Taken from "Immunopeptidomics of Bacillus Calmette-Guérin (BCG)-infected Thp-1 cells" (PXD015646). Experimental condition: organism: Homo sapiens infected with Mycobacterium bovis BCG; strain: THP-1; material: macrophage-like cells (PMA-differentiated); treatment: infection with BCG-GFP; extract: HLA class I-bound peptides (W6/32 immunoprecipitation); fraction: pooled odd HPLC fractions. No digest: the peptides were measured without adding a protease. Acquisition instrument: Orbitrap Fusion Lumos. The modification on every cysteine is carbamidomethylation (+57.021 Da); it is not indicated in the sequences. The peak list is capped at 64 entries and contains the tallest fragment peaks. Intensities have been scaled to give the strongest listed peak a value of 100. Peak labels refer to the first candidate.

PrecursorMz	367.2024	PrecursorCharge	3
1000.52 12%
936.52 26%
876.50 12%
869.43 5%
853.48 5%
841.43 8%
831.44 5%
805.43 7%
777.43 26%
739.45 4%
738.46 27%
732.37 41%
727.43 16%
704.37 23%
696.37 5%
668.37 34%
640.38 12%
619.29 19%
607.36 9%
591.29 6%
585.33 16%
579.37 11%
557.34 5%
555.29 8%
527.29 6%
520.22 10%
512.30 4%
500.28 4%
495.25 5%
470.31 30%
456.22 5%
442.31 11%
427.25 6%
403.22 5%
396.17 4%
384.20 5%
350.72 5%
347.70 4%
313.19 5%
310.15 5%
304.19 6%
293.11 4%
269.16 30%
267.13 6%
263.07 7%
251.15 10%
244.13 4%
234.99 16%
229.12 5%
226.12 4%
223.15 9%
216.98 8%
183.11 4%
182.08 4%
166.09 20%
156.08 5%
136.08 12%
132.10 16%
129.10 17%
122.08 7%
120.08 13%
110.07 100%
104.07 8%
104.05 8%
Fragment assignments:
immonium M	104.05
immonium H	110.07
y1	132.10
b2-64	183.11
y2-18	251.15
y2	269.16
b5^2+	310.15
y7^2+	427.25
internal-TRVI	470.31
internal-M[+15.9949]DTR	520.22
b5-64	555.29
a5	591.29
b5	619.29
y6	738.46
b7	831.44
y7	853.48
y8-64	936.52
y8	1000.52
Peptide candidates:
- VM[+15.9949]DTRVIHI | firm, 99%
Elemental formula: C47H82N14O14S
Calculated mass: 1098.5856 Da
Mass error: -0.2 ppm
Intensity explained: 42%
Backbone bonds with an ion: 6 of 8
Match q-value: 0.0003
Neutral mass: 1098.585 Da
Order not shown by the fragments: T4-R5, V6-I7